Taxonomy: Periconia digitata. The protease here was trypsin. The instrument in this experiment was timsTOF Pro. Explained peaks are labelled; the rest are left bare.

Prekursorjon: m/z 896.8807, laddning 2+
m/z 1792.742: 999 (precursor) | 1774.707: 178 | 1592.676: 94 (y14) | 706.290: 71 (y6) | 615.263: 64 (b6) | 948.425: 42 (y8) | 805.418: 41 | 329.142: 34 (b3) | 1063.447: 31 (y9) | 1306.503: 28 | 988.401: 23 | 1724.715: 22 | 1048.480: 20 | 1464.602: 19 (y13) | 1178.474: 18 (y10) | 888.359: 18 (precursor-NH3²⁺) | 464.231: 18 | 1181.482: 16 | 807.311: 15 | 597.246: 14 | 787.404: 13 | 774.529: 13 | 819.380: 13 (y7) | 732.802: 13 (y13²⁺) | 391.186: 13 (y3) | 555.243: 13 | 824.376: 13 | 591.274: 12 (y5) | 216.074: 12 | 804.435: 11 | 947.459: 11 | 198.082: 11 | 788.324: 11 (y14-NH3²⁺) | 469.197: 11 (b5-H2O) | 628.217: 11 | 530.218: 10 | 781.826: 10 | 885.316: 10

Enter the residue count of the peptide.
16 amino acid residues.

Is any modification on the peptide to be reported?
No modifications to list.

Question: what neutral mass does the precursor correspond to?
M = (m/z − 1.00728) × 2 = 1791.747 Da.

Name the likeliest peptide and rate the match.
AEQSAQDDELDEADTR
Est. probability: 90%